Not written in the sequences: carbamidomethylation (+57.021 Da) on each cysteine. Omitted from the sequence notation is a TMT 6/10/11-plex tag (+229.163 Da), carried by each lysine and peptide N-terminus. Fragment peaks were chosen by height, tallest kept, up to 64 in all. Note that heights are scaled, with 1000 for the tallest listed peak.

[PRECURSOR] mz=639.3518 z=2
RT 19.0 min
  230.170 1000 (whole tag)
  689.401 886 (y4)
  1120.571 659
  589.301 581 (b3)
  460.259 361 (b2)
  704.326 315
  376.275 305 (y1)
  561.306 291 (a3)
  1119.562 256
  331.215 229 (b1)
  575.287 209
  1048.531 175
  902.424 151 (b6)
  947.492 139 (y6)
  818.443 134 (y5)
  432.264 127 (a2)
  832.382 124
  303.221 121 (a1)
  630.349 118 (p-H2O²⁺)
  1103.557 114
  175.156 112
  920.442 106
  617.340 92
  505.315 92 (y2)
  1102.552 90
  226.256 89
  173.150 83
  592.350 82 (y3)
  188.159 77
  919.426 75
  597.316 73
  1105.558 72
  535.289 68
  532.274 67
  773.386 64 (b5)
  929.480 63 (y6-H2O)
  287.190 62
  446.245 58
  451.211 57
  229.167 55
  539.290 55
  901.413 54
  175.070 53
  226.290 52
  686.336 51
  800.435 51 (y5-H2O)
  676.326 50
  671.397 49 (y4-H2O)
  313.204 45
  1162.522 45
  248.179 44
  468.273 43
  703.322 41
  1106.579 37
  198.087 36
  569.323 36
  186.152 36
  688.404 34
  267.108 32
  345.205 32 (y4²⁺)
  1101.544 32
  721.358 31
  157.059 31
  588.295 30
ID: TEEPSEK (confidence 99%)
Mods: only the fixed ones; Theoretical neutral mass: 1276.6916 Da; Explained intensity: 55%; Backbone bonds with an ion: 6 of 6; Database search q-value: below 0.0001; Neutral mass: 1276.689 Da; Order not shown by the fragments: none

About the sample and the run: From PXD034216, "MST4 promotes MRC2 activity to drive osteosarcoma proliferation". Species of origin: Homo sapiens. Conditions of this sample: strain: SaOS-2; material: osteosarcoma cells; tmt mix: MST4 overexpression and empty vector control, three replicates each. enzyme=trypsin. How were the spectra acquired? On Orbitrap Fusion, using HCD.